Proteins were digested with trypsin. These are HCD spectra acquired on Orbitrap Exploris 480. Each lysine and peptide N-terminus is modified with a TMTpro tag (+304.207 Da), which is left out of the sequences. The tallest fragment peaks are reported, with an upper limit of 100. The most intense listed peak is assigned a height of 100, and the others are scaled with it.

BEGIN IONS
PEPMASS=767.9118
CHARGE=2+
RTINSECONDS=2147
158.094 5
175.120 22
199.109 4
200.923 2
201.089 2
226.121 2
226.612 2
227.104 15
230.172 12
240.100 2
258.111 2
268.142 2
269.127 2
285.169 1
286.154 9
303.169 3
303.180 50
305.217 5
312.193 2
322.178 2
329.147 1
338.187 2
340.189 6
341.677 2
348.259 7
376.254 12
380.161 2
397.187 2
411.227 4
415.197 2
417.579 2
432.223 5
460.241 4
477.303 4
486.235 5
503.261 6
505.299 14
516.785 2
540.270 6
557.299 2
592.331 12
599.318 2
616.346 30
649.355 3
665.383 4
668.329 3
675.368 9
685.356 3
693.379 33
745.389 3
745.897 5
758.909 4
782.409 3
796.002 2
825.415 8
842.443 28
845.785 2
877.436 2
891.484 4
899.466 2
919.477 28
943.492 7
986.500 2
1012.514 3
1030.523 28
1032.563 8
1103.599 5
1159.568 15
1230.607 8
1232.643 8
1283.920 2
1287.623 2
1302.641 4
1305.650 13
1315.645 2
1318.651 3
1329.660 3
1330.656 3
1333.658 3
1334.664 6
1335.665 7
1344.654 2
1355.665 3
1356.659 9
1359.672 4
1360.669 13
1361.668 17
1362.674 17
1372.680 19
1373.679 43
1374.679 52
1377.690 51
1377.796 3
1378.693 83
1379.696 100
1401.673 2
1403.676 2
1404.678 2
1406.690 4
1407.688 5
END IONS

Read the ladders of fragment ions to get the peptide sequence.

The precursor sits at m/z 767.9118 with charge 2+, so the neutral mass is 1533.809 Da.

The y series goes from the C-terminus, and its starting value is water plus a proton (19.018):
y1 175.120: +156.102 = R
y2 303.180: +128.060 = Q
y3 432.223: +129.043 = E
y4 503.261: +71.038 = A
y5 616.346: +113.085 = L/I
y6 745.389: +129.043 = E
y7 842.443: +97.054 = P
y8 943.492: +101.049 = T
y9 1030.523: +87.031 = S
y10 1159.568: +129.045 = E
Difference between MH+ and the last y ion: 375.25 = A with the terminal +304.21

b ions in order from the N-terminus, measured from a proton (1.007):
b1 376.254: +375.247 = A with the terminal +304.21
b2 505.299: +129.045 = E
b3 592.331: +87.032 = S
b4 693.379: +101.048 = T
b6 919.477: +226.098 = perhaps E + P (order unknown)
b7 1032.563: +113.086 = L/I
b8 1103.599: +71.036 = A
b9 1232.643: +129.044 = E
Subtracting water and the last b ion from MH+: 284.16 = perhaps Q + R (order unknown)

Peptide match AESTPEIAEQR; calc. mass 1533.796 Da. Caveat: nothing in these steps tells L from I.

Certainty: 0.99
Assigned peaks:
158.094  y1-NH3
175.120  y1
285.169  y2-H2O
286.154  y2-NH3
303.180  y2
305.217  whole tag
322.178  int(PEI-H2O)
329.147  int(AEQ)
340.189  int(PEI)
348.259  a1
376.254  b1
411.227  int(PEIA)
415.197  y3-NH3
432.223  y3
477.303  a2
486.235  y4-NH3
503.261  y4
505.299  b2
540.270  int(PEIAE)
592.331  b3
599.318  y5-NH3
616.346  y5
665.383  a4
668.329  int(PEIAEQ)
675.368  b4-H2O
693.379  b4
745.389  y6
758.909  prec-H2O++
825.415  y7-NH3
842.443  y7
891.484  a6
919.477  b6
943.492  y8
1012.514  y9-H2O
1030.523  y9
1032.563  b7
1103.599  b8
1159.568  y10
1232.643  b9